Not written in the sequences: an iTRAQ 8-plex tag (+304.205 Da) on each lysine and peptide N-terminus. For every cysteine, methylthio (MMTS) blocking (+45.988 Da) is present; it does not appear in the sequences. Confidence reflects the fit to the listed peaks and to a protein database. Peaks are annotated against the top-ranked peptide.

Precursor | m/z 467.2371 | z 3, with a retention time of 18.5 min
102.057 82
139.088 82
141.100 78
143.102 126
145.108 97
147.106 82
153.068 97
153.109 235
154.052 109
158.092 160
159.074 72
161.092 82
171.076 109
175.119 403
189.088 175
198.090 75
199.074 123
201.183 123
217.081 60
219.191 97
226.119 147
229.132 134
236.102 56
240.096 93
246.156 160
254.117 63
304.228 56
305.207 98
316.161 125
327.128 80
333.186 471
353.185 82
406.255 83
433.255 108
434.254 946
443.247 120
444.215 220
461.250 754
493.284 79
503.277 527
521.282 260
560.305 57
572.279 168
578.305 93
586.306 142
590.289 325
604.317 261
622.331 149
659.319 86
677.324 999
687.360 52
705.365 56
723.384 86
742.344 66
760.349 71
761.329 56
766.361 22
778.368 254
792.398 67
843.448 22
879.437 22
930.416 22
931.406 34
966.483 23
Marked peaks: 175.119 y1 +R; 246.156 y2 +A; 333.186 y3 +S; 461.250 y4 +Q; 590.289 y5 +E; 677.324 y6 +S; 778.368 y7 +T; 434.254 b1 +E; 521.282 b2 +S; 622.331 b3 +T; 723.384 b4 +T; 158.092 y1-NH3; 229.132 y2-NH3; 316.161 y3-NH3; 444.215 y4-NH3; 572.279 y5-H2O; 659.319 y6-H2O; 760.349 y7-H2O; 761.329 y7-NH3; 503.277 b2-H2O; 604.317 b3-H2O; 705.365 b4-H2O; 792.398 b5-H2O; 406.255 a1; 493.284 a2; 161.092 internal ST-CO; 171.076 internal ST-H2O; 189.088 internal ST; 217.081 internal SE
Ranked matches:
1. ESTTSEQSAR, very high, 99%
Modifications: only the fixed ones
Formula: C48[13C]7H94N17[15N]O24
Calculated monoisotopic mass: 1398.6894 Da
Error: +0.1 ppm
Measured neutral mass: 1398.689 Da

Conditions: Taxonomy: Homo sapiens. Recorded for this sample: strain: Calu-3; material: cells. Digestion of the proteins employed trypsin. Data acquired on TripleTOF 5600.